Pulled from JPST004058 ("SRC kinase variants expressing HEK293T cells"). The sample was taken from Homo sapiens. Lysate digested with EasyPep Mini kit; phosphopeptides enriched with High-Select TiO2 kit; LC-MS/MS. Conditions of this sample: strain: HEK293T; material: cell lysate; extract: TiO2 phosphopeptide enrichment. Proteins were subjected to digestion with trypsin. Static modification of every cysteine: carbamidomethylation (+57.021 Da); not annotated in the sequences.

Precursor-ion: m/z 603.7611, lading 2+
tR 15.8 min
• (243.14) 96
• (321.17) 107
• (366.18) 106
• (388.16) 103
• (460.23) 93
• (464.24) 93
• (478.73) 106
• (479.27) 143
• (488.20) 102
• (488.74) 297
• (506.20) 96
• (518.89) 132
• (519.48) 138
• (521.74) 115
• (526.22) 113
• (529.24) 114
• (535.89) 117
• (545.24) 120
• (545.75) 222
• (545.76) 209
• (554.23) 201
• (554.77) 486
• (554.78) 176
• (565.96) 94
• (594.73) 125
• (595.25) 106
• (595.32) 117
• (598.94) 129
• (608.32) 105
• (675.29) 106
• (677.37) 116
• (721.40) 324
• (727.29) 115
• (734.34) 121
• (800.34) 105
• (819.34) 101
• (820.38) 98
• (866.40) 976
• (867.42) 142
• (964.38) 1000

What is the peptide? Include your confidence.
- NKPGPNIES[Phospho]GN [99%]

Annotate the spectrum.
366.18,internal PGPN
460.23,b9-H3PO4 2+
479.27,internal PGPNI
488.74,b10-H3PO4 2+
554.77,p-H3PO4 2+
595.25,p-NH3 2+
608.32,b6
721.40,b7
866.40,y9-H3PO4
964.38,y9

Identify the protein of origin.
Eukaryotic translation initiation factor 5B (EIF5B, O60841), residues 206 to 216.

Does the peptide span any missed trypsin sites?
No.

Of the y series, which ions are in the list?
y9.

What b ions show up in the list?
b6 and b7.